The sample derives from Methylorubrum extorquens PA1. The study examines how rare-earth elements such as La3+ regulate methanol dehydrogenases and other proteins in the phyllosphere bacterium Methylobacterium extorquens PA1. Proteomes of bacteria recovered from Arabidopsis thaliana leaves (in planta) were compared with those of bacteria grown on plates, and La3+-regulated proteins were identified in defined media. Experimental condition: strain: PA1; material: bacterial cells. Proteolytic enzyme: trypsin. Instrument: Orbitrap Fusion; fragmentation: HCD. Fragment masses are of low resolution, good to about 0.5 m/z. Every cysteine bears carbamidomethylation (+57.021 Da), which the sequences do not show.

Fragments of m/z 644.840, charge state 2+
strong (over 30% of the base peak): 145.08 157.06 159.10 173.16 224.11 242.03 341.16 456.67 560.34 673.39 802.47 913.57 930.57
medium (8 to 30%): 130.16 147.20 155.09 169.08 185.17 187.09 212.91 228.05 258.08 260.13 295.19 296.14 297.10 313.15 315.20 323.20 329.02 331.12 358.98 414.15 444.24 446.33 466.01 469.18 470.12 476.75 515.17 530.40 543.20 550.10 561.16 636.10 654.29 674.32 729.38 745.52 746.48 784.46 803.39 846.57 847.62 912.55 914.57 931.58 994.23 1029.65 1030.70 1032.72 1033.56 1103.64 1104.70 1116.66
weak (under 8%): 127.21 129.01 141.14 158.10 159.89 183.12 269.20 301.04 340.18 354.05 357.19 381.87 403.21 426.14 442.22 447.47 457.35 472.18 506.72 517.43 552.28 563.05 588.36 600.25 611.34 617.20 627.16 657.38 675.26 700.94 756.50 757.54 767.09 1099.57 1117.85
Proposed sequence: ATSVQEINDAIK
Match probability: 0.99
Elemental formula: C54H93N15O21
Observed mass: 1287.665 Da
Peaks accounted for: y1-NH3 = 130.16; a2 = 145.08; y1 = 147.20; b2-H2O = 155.09; b2 = 173.16; b3 = 260.13; y3 or a4 = 331.12; b4-H2O = 341.16; y4 = 446.33; y8^2+ = 466.01; b5-H2O = 469.18; y5 = 560.34; y5 13C = 561.16; a6 = 588.36; p-H2O^2+ = 636.10; y6 = 673.39; y6 13C = 674.32; b7 = 729.38; y7-H2O = 784.46; y7 = 802.47; y7 13C = 803.39; y8-H2O = 912.55; y8 = 930.57; y8 13C = 931.58; y9 = 1029.65; y9 13C = 1030.70; y10-NH3 = 1099.57; y10 = 1116.66; y10 13C = 1117.85